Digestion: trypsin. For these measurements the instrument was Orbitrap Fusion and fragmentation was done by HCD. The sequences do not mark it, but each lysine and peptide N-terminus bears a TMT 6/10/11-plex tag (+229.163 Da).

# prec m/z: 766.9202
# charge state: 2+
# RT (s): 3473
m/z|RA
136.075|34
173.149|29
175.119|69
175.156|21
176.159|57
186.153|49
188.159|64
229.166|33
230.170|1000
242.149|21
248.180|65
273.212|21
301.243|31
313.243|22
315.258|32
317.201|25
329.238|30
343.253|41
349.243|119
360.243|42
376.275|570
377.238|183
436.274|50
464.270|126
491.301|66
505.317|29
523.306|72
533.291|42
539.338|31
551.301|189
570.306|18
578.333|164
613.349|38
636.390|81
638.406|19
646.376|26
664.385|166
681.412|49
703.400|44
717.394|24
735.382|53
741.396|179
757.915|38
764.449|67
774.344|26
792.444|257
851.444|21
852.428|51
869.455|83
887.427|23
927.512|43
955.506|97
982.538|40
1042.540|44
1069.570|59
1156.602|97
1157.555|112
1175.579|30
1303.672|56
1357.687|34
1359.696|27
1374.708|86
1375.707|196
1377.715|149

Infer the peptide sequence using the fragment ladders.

Precursor m/z = 766.9202, charge = 2+, neutral mass = 1531.826 Da.

y series, reading in from the C-terminus, initial value water plus a proton (19.018):
y1 376.275: +357.257 = K(+229.16)
y2 491.301: +115.026 = D
y3 578.333: +87.032 = S
y4 741.396: +163.063 = Y
y5 869.455: +128.059 = Q
y6 982.538: +113.083 = L/I
y7 1069.570: +87.032 = S
y8 1156.602: +87.032 = S
What remains between the final y ion and the whole peptide (MH+)? 376.23 = F with the terminal +229.16

b ions, from the N-terminus, starting at a proton (1.007):
b1 377.238: +376.231 = F with the terminal +229.16
b2 464.270: +87.032 = S
b3 551.301: +87.031 = S
b4 664.385: +113.084 = L/I
b5 792.444: +128.059 = Q
b6 955.506: +163.062 = Y
b7 1042.540: +87.034 = S
b8 1157.555: +115.015 = D
From: last b ion; to: whole peptide (MH+ - H2O); difference: 357.27 = K(+229.16)

With a calculated mass of 1531.829 Da, FSSLQYSDK is the matched peptide. These steps cannot tell L from I.

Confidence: 99%
Assigned peaks: 376.275 = y1, 491.301 = y2, 578.333 = y3, 741.396 = y4, 869.455 = y5, 982.538 = y6, 1069.570 = y7, 1156.602 = y8, 377.238 = b1, 464.270 = b2, 551.301 = b3, 664.385 = b4, 792.444 = b5, 955.506 = b6, 1042.540 = b7, 1157.555 = b8, 851.444 = y5-H2O, 852.428 = y5-NH3, 533.291 = b3-H2O, 646.376 = b4-H2O, 349.243 = a1, 436.274 = a2, 523.306 = a3, 636.390 = a4, 764.449 = a5, 927.512 = a6, 757.915 = p-H2O++, 242.149 = LQ internal, 136.075 = immonium Y, 230.170 = tag ion